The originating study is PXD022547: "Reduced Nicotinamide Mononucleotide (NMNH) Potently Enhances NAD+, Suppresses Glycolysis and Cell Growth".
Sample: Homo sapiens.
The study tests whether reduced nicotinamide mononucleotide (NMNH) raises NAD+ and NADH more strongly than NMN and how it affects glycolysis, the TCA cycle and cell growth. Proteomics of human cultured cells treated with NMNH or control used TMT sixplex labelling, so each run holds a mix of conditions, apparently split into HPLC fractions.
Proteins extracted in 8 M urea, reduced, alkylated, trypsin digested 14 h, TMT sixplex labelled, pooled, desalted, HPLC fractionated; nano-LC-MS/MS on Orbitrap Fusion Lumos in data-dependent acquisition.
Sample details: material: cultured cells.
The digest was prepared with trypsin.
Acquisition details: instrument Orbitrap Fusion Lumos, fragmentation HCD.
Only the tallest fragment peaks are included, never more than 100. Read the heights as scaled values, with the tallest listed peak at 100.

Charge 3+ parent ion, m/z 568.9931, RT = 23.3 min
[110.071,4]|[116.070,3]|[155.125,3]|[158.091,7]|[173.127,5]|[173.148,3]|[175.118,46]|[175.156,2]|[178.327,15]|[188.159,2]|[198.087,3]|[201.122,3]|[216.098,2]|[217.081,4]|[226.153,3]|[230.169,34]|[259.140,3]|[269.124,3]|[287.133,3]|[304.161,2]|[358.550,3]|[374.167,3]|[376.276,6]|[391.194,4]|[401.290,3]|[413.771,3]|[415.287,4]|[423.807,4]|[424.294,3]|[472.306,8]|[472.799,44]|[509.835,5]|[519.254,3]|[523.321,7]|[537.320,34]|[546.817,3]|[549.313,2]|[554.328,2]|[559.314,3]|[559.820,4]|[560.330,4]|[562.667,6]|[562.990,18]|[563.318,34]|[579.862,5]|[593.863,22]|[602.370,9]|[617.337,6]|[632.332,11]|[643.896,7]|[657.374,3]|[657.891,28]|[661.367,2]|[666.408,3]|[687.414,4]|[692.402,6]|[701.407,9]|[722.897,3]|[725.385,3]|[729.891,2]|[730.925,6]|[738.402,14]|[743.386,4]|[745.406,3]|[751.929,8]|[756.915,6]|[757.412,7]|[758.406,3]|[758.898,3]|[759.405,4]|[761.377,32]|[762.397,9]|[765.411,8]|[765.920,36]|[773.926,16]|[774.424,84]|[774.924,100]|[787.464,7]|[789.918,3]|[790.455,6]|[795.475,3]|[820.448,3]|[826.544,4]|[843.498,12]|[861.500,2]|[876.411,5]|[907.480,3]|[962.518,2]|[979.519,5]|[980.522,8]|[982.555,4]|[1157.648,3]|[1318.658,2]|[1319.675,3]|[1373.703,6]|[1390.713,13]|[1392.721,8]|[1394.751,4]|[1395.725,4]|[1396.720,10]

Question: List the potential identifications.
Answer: NK(tmt)K(tmt)DELQSER
Confidence: very strong

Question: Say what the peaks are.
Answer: y1 = 175.12, b4(2+) = 472.80, b9(2+) = 765.92, precursor-NH3(3+) = 563.32, tag ion = 230.17, b5(2+) = 537.32, y6 = 761.38, b7(2+) = 657.89, b6(2+) = 593.86, precursor-H2O(3+) = 562.99, y5 = 632.33, b8(2+) = 701.41, b2 = 472.31, y1-NH3 = 158.09, b9-NH3(2+) = 757.41, y9-NH3(2+) = 787.46, b8-H2O(2+) = 692.40, y8(2+) = 617.34, b9-H2O(2+) = 756.92, y7 = 876.41, b3(2+) = 415.29, y3 = 391.19, internal SE = 217.08, y4 = 519.25, internal QS-H2O = 198.09, y3-NH3 = 374.17, y2-NH3 = 287.13, y2 = 304.16, internal QS = 216.10

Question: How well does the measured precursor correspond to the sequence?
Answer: Calculation gives m/z 568.9930, hence an error of +0.2 ppm.